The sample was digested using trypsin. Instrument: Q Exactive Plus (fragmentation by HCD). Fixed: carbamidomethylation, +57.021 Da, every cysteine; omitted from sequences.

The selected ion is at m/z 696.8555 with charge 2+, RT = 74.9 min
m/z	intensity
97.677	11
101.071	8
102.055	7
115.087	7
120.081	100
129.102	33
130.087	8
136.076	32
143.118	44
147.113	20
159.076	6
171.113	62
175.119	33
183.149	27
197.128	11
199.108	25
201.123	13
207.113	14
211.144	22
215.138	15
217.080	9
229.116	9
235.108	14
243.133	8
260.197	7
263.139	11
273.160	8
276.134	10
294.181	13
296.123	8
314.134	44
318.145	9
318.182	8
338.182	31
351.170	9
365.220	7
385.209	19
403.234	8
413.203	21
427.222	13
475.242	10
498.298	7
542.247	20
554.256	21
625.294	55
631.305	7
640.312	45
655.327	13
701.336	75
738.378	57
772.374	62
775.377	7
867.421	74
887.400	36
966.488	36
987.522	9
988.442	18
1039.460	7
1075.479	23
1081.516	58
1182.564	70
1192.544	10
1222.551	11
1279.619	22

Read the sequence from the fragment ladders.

The neutral mass is 1391.696 Da for the 2+ precursor at m/z 696.8555.

The y-ion series, read from the C-terminus, with a start of 19.018 (water plus a proton):
y1 175.119: +156.101 = R
y2 338.182: +163.063 = Y
y4 554.256: +216.074 = a gap that could be D + T, or E + S
y5 625.294: +71.038 = A
y6 738.378: +113.084 = L/I
y7 867.421: +129.043 = E
y8 966.488: +99.067 = V
y9 1081.516: +115.028 = D
y10 1182.564: +101.048 = T
y11 1279.619: +97.055 = P
Difference between MH+ and the last y ion: 113.08 = L/I

b-ion series, N-terminus onward, starting at 1.007 (a proton):
b2 211.144: +210.137 = a gap that could be L/I + P
b4 427.222: +216.078 = a gap that could be D + T, or E + S
b6 655.327: +228.105 = a gap that could be D + L/I, or E + V, or M + P, or N + N

The steps fix LPTDVELA<gap 216.074>YR, where a mass stands for residues that they leave open. I and L are not distinguished.

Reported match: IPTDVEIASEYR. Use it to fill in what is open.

The gap of 216.074 is SE, calculated 216.075.
Whole peptide: calculated 1391.693 Da, measured 1391.696.

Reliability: firm
Fragment matches:
- 102.055: immonium E
- 136.076: immonium Y
- 159.076: internal AS
- 171.113: internal PT-CO
- 175.119: y1
- 183.149: a2
- 199.108: internal PT
- 201.123: internal VE-CO
- 211.144: b2
- 215.138: internal EI-CO
- 217.080: internal TD
- 229.116: internal VE
- 243.133: internal EI
- 294.181: b3-H2O
- 296.123: internal PTD-H2O
- 314.134: internal PTD
- 338.182: y2
- 413.203: internal PTDV
- 427.222: b4
- 542.247: internal PTDVE
- 554.256: y4
- 625.294: y5
- 631.305: y11-H2O++
- 640.312: y11++
- 655.327: b6
- 738.378: y6
- 867.421: y7
- 966.488: y8
- 1081.516: y9
- 1182.564: y10
- 1279.619: y11